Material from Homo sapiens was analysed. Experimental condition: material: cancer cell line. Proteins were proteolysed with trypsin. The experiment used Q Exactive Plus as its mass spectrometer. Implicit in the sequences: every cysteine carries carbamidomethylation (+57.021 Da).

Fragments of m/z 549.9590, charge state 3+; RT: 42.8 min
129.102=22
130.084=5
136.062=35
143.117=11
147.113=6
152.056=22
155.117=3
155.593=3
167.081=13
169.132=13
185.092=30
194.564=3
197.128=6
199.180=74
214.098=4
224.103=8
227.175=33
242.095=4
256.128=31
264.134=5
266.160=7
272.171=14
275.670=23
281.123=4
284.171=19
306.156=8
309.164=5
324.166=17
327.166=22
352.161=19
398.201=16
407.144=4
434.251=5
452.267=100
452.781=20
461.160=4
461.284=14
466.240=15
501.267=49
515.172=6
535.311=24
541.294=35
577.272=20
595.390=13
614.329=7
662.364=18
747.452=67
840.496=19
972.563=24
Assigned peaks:
199.180 → a(2)
747.452 → y(7)
227.175 → b(2)
972.563 → y(9)
535.311 → y(10)++
129.102 → y(1)-H2O
284.171 → y(2)
662.364 → y(14)-H3PO4++
306.156 → PAH internal
266.160 → y(2)-H2O
147.113 → y(1)
130.084 → y(1)-NH3
434.251 → y(4)-H2O
Match: LLAGGS(+79.97)PPQPVVPAHK
Conf.: 0.90
Chemical formula: C72H119N20O22P; Bonds covered: 6 of 15; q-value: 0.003; From protein: Nucleoporin NUP35 (NUP35, Q8NFH5); Organism: Homo sapiens; Neutral mass: 1646.855 Da